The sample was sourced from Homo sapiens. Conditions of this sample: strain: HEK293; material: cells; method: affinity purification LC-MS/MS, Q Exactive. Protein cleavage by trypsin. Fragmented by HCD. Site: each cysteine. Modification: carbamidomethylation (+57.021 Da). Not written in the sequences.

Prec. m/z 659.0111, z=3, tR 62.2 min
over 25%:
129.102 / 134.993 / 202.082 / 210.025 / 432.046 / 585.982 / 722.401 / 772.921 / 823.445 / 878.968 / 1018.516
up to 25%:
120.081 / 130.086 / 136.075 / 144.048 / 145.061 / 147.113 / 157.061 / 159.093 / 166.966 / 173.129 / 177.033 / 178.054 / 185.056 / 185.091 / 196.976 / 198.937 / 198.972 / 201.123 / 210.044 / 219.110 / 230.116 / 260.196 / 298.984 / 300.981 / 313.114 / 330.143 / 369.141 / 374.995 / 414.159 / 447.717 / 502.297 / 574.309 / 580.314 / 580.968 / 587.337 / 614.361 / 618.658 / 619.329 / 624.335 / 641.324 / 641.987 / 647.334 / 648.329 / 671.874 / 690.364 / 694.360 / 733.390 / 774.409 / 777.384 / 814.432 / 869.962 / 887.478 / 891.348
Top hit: SNQTTTDNLRQTLNQLK
Confidence: high
Modifications: none
Calculated mass: 1974.0130 Da
Share of listed intensity explained: 46%
Protein: CCR4-NOT transcription complex subunit 10 (CNOT10, Q9H9A5)
Organism: Homo sapiens
Residues whose order the peaks leave open: S1-N2, N8-L13, N14-Q15
Marked peaks:
m/z 147.113: y1
m/z 260.196: y2
m/z 502.297: y4
m/z 614.361: y10++
m/z 671.874: y11++
m/z 722.401: y12++
m/z 772.921: y13++
m/z 823.445: y14++
m/z 887.478: y15++
m/z 202.082: b2
m/z 330.143: b3
m/z 129.102: y1-H2O
m/z 130.086: y1-NH3
m/z 814.432: y14-H2O++
m/z 878.968: y15-NH3++
m/z 185.056: b2-NH3
m/z 313.114: b3-NH3
m/z 414.159: b4-NH3